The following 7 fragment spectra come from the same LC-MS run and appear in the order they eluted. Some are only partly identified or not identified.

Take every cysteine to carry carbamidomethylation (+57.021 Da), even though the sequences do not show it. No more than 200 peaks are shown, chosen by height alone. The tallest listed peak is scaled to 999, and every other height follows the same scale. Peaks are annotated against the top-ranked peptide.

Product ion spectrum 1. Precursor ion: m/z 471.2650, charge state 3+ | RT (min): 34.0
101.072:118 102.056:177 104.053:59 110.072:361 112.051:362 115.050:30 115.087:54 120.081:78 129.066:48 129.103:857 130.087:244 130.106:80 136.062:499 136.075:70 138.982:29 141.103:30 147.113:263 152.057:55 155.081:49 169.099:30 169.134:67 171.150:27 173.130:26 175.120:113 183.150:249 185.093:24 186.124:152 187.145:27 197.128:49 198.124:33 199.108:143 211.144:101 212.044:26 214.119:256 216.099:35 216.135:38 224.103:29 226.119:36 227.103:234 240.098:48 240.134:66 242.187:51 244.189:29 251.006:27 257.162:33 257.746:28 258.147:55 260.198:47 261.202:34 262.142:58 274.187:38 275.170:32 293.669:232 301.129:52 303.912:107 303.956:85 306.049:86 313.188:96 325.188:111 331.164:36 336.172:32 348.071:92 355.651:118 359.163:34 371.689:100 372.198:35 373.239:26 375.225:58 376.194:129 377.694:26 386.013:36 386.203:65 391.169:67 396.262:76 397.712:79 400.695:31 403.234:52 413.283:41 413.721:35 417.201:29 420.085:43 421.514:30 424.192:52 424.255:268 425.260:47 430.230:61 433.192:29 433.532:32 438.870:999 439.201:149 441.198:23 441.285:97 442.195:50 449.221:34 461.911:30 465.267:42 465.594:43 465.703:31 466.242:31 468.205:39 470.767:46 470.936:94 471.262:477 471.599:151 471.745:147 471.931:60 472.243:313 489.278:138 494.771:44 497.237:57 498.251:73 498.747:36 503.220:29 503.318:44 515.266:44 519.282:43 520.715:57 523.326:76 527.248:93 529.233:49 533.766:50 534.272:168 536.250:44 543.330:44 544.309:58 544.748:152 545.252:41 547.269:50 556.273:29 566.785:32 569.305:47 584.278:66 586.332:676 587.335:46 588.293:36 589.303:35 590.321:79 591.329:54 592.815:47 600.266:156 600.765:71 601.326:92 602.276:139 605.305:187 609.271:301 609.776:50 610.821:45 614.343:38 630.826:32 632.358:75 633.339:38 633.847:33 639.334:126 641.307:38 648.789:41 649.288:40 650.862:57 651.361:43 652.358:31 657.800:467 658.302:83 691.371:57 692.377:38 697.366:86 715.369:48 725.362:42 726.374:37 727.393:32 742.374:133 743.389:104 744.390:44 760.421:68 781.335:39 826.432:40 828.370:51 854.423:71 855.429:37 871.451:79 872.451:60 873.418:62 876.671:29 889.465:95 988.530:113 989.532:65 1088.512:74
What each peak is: none made
Candidates: unidentified

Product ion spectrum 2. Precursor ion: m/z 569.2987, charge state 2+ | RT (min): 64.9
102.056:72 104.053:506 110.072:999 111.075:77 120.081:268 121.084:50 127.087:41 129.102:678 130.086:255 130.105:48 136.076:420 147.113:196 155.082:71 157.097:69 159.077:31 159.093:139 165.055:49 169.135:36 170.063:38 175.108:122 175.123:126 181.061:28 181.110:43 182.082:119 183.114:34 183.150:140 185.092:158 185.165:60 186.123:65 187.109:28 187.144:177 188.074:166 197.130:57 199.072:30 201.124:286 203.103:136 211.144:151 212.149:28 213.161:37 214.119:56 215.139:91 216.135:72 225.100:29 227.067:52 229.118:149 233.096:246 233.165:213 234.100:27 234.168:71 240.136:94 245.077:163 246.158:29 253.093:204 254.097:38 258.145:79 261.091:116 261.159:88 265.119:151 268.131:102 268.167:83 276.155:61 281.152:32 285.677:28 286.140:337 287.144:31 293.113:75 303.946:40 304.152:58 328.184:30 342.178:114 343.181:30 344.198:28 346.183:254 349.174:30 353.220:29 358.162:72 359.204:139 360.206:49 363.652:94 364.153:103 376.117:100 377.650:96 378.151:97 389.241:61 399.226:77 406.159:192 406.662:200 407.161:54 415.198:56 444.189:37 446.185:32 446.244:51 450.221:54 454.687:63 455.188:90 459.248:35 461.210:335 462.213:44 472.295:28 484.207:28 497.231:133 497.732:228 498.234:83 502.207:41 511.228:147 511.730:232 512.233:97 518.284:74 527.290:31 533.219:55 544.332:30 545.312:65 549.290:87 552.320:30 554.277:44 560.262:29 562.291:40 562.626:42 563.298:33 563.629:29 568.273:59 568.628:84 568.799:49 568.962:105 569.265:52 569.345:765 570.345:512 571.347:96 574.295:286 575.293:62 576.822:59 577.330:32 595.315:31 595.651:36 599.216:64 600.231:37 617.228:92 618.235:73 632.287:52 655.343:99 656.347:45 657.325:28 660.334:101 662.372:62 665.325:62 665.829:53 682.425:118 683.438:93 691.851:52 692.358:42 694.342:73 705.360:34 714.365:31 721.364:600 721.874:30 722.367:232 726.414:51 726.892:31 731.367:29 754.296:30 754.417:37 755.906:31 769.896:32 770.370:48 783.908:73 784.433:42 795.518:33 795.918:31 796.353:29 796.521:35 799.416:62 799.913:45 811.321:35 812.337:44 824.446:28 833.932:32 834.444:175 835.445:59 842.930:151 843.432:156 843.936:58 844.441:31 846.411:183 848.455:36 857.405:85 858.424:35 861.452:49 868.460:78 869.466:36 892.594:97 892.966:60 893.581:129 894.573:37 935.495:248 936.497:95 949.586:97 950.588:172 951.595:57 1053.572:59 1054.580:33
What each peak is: y(6) (721.364), b(3)-H2O (286.140), y(4) (461.210), y(5) (574.295), imm. F (120.081), y(3) (346.183), y(8) (935.495), y(6) M+1 (722.367), y(7) (834.444), b(2)-H2O (185.092), b(2) (203.103), a(2) (175.108), y(8) M+1 (936.497), b(4)-H2O (399.226), y(5) M+1 (575.293), a(3) (276.155), y(7) M+1 (835.445), b(3) (304.152), imm. F M+1 (121.084), y(4) M+1 (462.213), y(4)-NH3 (444.189), y(8)-H2O^2 (459.248), b(3)-H2O M+1 (287.144)
Candidates:
#1 TTTIFLN[Deamidated]GNR [98%]

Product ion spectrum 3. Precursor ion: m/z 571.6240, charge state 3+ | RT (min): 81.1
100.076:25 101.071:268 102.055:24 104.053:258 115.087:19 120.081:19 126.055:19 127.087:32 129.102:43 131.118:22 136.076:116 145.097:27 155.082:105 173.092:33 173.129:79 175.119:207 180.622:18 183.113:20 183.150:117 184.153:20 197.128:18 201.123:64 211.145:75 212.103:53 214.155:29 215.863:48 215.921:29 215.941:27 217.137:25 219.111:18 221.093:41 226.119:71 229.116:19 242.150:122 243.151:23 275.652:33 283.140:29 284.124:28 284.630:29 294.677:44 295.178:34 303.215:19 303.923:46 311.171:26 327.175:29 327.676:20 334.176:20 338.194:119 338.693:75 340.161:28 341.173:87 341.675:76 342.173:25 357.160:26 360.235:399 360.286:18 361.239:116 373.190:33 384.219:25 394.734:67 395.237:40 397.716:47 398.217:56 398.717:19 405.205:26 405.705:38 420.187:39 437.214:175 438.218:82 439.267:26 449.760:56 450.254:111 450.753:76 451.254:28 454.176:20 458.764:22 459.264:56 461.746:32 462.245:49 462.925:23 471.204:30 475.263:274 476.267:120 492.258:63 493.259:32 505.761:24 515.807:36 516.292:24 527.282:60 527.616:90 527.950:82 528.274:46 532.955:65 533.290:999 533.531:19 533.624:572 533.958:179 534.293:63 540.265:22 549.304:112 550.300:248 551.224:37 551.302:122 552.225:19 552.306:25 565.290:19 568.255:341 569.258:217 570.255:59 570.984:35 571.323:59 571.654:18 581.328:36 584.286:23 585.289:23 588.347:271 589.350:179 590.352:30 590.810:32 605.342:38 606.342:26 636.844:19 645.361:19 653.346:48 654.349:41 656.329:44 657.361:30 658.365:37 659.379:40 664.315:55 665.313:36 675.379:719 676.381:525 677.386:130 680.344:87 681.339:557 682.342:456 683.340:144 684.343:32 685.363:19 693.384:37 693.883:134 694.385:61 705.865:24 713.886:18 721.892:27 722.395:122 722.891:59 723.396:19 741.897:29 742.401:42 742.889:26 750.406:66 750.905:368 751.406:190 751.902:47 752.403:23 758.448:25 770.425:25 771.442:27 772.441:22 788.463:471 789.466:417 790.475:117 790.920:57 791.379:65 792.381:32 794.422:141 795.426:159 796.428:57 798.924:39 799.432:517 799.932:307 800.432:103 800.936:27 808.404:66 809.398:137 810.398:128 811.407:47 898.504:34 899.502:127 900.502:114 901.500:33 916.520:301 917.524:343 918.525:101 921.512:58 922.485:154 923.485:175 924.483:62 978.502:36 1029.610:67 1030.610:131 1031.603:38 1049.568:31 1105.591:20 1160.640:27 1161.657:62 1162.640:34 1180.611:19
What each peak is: imm. Q (101.071), imm. M (104.053), y(1) (175.119), imm. Y (136.076), b(2)-H2O (155.082), y(7) (921.512), y(10)^2 (656.329), y(5) (659.379), b(2) (173.092), y(9)^2 (590.810), y(8) (1049.568), b(3)-H2O (284.124), a(2) (145.097), y(6) (758.448), imm. E (102.055), y(11)^2 (705.865), y(9) (1180.611), y(2) (303.215)
Candidates:
#1 ATEVMMQYVENLKR selected as M+1 [65%]

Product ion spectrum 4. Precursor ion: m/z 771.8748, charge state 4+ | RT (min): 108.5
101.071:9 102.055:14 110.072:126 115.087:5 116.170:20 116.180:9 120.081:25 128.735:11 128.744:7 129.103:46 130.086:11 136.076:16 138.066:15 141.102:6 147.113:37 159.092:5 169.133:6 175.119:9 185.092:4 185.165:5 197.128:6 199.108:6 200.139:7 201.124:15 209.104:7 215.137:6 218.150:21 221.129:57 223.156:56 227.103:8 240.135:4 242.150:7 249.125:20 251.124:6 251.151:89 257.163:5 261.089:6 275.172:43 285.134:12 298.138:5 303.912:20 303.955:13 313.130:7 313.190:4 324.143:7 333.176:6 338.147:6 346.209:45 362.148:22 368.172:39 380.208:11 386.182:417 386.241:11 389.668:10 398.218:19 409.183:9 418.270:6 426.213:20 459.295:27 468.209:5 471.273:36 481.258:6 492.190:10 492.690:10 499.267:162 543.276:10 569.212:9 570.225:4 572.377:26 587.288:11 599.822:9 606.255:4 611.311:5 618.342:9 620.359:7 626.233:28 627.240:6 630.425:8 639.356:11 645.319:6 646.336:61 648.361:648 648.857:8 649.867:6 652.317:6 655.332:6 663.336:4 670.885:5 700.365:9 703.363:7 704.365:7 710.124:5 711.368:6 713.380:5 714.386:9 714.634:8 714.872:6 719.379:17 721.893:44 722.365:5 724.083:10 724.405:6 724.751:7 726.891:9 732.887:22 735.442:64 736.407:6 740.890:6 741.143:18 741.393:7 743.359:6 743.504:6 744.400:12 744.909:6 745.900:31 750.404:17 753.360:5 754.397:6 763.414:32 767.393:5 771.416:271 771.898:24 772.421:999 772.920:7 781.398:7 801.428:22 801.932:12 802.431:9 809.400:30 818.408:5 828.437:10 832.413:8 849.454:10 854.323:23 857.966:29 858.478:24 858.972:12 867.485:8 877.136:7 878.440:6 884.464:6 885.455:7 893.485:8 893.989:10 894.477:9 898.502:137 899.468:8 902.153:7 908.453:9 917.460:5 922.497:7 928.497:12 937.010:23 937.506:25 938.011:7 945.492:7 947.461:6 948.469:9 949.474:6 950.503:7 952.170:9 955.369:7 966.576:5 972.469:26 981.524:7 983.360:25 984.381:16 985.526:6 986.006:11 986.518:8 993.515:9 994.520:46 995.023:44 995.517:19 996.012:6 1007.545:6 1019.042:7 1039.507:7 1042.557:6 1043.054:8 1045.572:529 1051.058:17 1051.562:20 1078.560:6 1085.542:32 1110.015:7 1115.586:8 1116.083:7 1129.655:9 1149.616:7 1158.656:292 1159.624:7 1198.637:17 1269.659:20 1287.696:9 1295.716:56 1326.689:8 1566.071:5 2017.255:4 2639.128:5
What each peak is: imm. H (110.072), y(18)^2 (994.520), y(1)-H2O (129.103), y(18)^2 M+1 (995.023), y(1) (147.113), y(15)^2 (857.966), b(6) (626.233), b(9) (983.360), y(17)^2 M+1 (937.506), y(17)^2 (937.010), b(8) (854.323), y(14)^2 (801.428), b(7)^2 (362.148), y(2) (218.150), y(19)^2 M+1 (1051.562), y(11)-H2O (1269.659), y(18)^2 M+2 (995.517), y(19)^2 (1051.058), y(2)-NH3 (201.124), imm. E (102.055), y(14)^2 M+1 (801.932), y(17)-NH3^2 (928.497), y(13)^2 (744.400), y(1)-NH3 (130.086), y(18)-NH3^2 (986.006), y(15)-NH3^2 (849.454), b(9)^2 (492.190), y(16)^2 M+1 (893.989), b(9)^2 M+1 (492.690), b(5) (569.212), b(4) (409.183), imm. Q (101.071), y(11) (1287.696), y(14)^2 M+2 (802.431), y(16)^2 (893.485), y(19)-NH3^2 M+1 (1043.054), y(20)^2 (1115.586), b(2) (209.104), y(20)^2 M+1 (1116.083), y(6) (703.363), y(17)^2 M+2 (938.011), y(8) (945.492), y(6) M+1 (704.365), y(2)-H2O (200.139), y(10) (1159.624), a(9) (955.369), y(19)-NH3^2 (1042.557), y(18)-H2O^2 (985.526), y(18)^2 M+3 (996.012), b(6) M+1 (627.240), b(3) (338.147), y(3) (333.176), y(18)^3 (663.336), b(11)^2 (606.255)
Candidates:
#1 AHEACGPMEIDSALNTVQTLKNELQDAK selected as M+1 [90%]

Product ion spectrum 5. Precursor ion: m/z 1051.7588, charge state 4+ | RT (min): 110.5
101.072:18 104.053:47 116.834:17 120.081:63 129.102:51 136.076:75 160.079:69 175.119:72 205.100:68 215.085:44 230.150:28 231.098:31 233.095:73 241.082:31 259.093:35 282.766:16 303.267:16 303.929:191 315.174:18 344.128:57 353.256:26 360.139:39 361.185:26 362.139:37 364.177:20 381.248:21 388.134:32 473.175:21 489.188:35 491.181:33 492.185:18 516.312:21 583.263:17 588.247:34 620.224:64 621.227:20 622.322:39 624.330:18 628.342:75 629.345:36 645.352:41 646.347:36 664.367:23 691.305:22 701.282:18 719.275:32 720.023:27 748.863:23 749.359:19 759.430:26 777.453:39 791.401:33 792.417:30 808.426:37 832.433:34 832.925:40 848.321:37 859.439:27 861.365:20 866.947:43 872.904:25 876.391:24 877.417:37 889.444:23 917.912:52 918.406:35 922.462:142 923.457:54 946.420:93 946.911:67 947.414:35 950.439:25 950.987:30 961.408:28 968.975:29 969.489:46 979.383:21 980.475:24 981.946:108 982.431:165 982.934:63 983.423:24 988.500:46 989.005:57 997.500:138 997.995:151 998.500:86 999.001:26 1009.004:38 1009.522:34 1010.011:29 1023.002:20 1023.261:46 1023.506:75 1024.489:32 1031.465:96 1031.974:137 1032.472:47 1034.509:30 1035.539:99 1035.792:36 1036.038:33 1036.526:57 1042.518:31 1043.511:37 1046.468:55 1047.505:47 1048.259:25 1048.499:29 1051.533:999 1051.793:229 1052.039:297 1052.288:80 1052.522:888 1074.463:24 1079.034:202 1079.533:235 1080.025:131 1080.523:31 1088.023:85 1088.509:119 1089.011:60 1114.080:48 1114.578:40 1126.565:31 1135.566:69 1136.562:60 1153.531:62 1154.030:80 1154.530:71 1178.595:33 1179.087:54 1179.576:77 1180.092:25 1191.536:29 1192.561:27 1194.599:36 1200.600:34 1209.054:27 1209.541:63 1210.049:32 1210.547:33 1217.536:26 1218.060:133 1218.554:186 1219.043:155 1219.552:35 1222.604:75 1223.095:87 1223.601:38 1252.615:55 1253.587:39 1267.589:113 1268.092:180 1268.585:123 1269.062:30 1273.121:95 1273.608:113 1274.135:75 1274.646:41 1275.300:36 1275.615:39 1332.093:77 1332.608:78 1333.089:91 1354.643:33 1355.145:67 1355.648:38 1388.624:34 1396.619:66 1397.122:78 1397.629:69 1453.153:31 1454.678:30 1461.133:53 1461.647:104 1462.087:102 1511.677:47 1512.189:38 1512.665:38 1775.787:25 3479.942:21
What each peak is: y(20)^2 M+1 (1079.533), y(20)^2 (1079.034), y(19)^2 M+1 (997.995), y(19)^2 (997.500), y(20)^2 M+2 (1080.025), y(24)^2 (1273.121), y(23)^2 M+1 (1223.095), y(19)^2 M+2 (998.500), imm. Y (136.076), y(23)^2 (1222.604), y(1) (175.119), y(21)^2 (1135.566), y(25)^2 M+1 (1355.145), y(19)-H2O^2 M+1 (989.005), y(22)^2 (1179.087), imm. M (104.053), p-NH3^4 (1047.505), y(19)-H2O^2 (988.500), b(7) (777.453), y(23)^2 M+2 (1223.601), y(25)^2 M+2 (1355.648), b(6)-H2O (646.347), b(11) (1194.599), y(16)^2 (832.433), y(25)^2 (1354.643), b(19)^2 (1024.489), y(21)-H2O^2 (1126.565), y(20)^2 M+3 (1080.523), b(27)-NH3^2 (1454.678), y(18)^2 (968.975), b(2) (230.150), y(11) (1192.561), b(7)-H2O (759.430), y(19)^2 M+3 (999.001), b(6) (664.367), b(14)^2 (748.863), b(14)^2 M+1 (749.359), imm. Q (101.072)
Candidates:
#1 TKASLYLSTNN[Deamidated]GNMYTSSLYGCLASLLSHHSAQELAGSR [75%]
#2 TKASLYLSTN[Deamidated]NGNMYTSSLYGCLASLLSHHSAQELAGSR [10%]
Too few site-determining ions to place the modification firmly.

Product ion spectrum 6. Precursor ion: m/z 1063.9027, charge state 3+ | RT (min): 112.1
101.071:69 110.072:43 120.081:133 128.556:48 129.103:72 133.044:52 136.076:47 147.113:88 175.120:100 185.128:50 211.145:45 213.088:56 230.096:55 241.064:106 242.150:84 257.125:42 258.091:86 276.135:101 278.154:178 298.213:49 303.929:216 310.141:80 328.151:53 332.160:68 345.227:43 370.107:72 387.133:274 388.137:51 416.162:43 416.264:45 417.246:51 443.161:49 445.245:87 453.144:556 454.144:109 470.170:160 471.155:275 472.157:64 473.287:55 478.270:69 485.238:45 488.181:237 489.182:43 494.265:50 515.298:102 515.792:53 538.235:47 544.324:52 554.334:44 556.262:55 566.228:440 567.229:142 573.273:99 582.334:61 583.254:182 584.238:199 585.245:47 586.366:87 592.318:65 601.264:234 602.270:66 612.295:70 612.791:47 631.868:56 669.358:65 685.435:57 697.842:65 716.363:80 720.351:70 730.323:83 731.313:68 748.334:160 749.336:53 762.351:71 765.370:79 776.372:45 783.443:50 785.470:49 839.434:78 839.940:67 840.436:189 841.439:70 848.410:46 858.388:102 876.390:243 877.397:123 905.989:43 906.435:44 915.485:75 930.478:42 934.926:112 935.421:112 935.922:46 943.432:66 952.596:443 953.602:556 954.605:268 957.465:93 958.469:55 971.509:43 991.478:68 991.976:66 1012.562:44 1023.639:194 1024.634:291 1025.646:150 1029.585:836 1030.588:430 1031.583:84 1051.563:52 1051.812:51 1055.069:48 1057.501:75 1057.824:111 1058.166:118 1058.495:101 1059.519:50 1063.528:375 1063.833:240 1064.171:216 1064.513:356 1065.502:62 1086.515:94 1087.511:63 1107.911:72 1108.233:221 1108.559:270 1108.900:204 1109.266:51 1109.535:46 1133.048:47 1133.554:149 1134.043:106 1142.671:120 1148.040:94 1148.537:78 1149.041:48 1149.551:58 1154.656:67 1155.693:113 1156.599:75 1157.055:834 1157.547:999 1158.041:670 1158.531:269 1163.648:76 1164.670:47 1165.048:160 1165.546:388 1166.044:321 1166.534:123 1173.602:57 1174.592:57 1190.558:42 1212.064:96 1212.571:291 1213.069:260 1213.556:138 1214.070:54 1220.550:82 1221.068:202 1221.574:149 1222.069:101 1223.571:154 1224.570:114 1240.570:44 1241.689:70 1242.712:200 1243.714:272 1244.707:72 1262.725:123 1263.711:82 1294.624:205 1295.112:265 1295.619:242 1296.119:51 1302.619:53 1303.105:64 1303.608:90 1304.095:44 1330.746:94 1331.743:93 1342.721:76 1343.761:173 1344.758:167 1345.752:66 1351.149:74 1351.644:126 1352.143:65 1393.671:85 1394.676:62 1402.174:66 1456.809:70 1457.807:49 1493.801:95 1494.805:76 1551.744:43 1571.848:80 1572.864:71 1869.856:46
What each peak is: y(8) (1029.585), y(8) M+1 (1030.588), y(10) (1243.714), b(7) (840.436), imm. F (120.081), b(11) (1262.725), y(9) (1142.671), y(8)^2 (515.298), y(1) (175.120), y(12) (1493.801), y(11) (1330.746), y(11) M+1 (1331.743), y(8) M+2 (1031.583), b(15)-H2O^2 (839.434), y(12) M+1 (1494.805), b(10) (1163.648), y(10) M+1 (1244.707), b(7) M+1 (841.439), imm. Q (101.071), b(15)-H2O^2 M+1 (839.940), b(10)^2 (582.334), b(11)^2 (631.868), imm. C(cam) (133.044), y(4) (544.324), y(6) (785.470), imm. Y (136.076), y(3) (416.264), y(8)-NH3 (1012.562), imm. H (110.072)
Candidates:
#1 IHGYLQQPLLVSCSVYSTLPFQLQLQR selected as M+1 [90%]

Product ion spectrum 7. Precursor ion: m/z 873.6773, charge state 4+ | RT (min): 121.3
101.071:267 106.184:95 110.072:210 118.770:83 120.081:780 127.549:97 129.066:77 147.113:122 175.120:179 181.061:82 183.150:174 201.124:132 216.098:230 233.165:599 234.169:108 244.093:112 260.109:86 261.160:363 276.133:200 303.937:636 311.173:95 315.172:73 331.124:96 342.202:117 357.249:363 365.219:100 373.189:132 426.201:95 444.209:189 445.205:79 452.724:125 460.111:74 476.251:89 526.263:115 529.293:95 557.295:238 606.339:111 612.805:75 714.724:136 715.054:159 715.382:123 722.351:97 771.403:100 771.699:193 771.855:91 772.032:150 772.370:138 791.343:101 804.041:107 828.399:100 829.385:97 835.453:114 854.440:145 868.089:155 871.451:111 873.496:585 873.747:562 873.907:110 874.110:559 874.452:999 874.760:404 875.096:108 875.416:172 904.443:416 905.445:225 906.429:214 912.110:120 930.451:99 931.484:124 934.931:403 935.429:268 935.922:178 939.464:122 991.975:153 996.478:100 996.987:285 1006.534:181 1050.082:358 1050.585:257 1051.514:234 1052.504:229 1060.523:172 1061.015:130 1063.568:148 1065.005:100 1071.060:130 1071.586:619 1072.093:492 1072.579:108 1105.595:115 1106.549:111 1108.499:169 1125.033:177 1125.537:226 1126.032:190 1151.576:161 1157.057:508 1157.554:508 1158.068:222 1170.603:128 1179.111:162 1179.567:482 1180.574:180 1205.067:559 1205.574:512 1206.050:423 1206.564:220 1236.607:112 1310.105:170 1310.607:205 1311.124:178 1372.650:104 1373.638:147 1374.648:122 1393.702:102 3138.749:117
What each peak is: imm. F (120.081), y(20)^2 (1205.067), y(20)^2 M+1 (1205.574), y(17)^2 M+1 (996.987), imm. Q (101.071), b(5) (557.295), y(18)-H2O^2 (1051.514), y(19)^2 M+1 (1125.537), imm. H (110.072), y(22)^2 M+1 (1310.607), y(19)^2 M+2 (1126.032), b(4) (444.209), y(9) (1006.534), y(1) (175.120), y(19)^2 (1125.033), y(18)^2 (1060.523), y(22)^2 (1310.105), b(10)-H2O (1063.568), b(8)-NH3 (854.440), b(2) (201.124), int DLL (342.202), y(10) (1105.595), y(5) (606.339), b(8) (871.451), y(17)^2 (996.478), y(16)-NH3^2 (930.451), int SQD (331.124), b(3)-H2O (311.173), b(4)-H2O (426.201)
Candidates:
#1 ISQDLLSNPLCEQDQDFLHMVTALDTAMKR selected as M+2 [90%]

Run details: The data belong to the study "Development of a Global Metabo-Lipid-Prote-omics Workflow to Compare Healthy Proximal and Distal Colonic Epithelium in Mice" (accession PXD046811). Taxon: Mus musculus. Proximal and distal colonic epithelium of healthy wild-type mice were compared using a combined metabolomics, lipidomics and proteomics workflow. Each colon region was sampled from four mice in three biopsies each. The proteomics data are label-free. Sample details: genotype: wild type; health: healthy. Protease for the digest: trypsin. MS instrument: Q Exactive HF-X | fragmentation: HCD.